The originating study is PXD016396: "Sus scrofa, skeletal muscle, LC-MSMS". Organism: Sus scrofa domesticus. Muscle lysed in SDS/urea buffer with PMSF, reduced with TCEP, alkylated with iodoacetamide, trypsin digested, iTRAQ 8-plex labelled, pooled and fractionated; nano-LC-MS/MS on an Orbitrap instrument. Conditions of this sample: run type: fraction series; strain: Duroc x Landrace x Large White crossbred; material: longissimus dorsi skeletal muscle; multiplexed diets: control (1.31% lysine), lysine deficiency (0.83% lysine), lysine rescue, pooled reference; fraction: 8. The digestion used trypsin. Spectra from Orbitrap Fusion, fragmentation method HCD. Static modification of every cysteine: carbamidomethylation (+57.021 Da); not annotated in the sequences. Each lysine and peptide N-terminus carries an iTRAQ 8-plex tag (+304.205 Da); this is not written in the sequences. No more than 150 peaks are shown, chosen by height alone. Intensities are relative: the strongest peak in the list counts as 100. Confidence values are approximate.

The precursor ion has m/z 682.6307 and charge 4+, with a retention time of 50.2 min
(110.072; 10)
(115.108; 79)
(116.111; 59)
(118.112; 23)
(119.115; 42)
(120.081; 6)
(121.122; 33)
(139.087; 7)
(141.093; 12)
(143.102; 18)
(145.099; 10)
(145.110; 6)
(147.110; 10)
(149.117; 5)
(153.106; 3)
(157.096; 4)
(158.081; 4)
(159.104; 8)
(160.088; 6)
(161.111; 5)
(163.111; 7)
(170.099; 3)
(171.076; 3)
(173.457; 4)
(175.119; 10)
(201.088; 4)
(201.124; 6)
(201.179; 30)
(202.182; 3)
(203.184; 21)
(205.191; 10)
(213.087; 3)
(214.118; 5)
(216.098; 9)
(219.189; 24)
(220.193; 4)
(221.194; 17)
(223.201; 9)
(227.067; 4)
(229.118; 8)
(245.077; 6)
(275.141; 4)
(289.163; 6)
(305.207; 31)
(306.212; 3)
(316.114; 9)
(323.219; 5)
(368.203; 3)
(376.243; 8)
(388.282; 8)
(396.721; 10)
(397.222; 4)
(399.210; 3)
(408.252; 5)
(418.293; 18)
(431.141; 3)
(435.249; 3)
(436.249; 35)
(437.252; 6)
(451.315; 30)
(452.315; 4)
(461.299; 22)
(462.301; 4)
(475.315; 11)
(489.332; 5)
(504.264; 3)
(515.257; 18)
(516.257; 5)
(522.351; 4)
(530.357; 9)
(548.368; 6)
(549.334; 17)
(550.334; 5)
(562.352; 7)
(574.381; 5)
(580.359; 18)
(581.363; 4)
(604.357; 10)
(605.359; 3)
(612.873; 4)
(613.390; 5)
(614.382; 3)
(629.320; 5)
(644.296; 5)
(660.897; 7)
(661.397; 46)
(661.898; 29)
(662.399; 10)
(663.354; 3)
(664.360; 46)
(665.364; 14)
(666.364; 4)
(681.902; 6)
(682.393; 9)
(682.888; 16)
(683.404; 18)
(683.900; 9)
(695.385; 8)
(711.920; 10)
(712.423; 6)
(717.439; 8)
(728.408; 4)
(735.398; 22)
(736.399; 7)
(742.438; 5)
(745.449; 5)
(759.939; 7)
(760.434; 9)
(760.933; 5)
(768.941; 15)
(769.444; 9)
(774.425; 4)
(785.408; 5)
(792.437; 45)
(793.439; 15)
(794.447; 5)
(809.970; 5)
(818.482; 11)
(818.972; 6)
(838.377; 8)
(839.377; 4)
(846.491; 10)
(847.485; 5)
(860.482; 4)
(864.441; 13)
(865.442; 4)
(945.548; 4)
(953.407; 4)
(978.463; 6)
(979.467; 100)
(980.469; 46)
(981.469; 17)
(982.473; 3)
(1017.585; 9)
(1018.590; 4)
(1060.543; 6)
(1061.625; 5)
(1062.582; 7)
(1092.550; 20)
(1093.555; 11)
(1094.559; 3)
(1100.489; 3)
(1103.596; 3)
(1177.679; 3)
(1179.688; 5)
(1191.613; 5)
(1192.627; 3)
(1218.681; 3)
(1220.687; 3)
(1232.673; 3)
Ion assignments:
| m/z | ion |
|---|---|
| 115.108 | reporter |
| 116.111 | reporter |
| 118.112 | reporter |
| 119.115 | reporter |
| 121.122 | reporter |
| 201.088 | int. AE |
| 201.124 | int. LD-CO |
| 213.087 | int. PD |
| 214.118 | int. VN |
| 216.098 | int. NT |
| 227.067 | int. ED-H2O |
| 229.118 | int. LD |
| 245.077 | int. ED |
| 316.114 | int. DAE |
| 396.721 | y4++ |
| 397.222 | y4++ 13C |
| 408.252 | a1 |
| 431.141 | int. DAED |
| 436.249 | b1 |
| 437.252 | b1 13C |
| 451.315 | y1 |
| 452.315 | y1 13C |
| 530.357 | int. PK |
| 549.334 | b2 |
| 550.334 | b2 13C |
| 562.352 | y2-H2O |
| 580.359 | y2 |
| 581.363 | y2 13C |
| 604.357 | y5-NH3++ |
| 612.873 | y5++ |
| 661.397 | y6++ |
| 661.898 | y6++ 13C |
| 662.399 | y6++ 13C2 |
| 664.360 | b3 |
| 665.364 | b3 13C |
| 666.364 | b3 13C2 |
| 695.385 | y3 |
| 711.920 | y7++ |
| 712.423 | y7++ 13C |
| 735.398 | b4 |
| 736.399 | b4 13C |
| 742.438 | int. PKPD |
| 745.449 | int. NTPK |
| 759.939 | y8-H2O++ |
| 760.434 | y8-NH3++ |
| 760.933 | y8-NH3++ 13C |
| 768.941 | y8++ |
| 769.444 | y8++ 13C |
| 774.425 | y4-H2O |
| 792.437 | y4 |
| 793.439 | y4 13C |
| 794.447 | y4 13C2 |
| 809.970 | y9-NH3++ |
| 818.482 | y9++ |
| 864.441 | b5 |
| 865.442 | b5 13C |
| 979.467 | b6 |
| 980.469 | b6 13C |
| 981.469 | b6 13C2 |
| 982.473 | b6 13C3 |
| 1092.550 | b7 |
| 1093.555 | b7 13C |
| 1094.559 | b7 13C2 |
| 1191.613 | b8 |
| 1192.627 | b8 13C |
Best hit: MLDAEDIVNTPKPDEK
Probability: 99%
Calculated mass: 2726.4929 Da; Explained intensity: 61%; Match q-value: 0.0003; Observed mass: 2726.494 Da; Order not fixed by the main ion series: none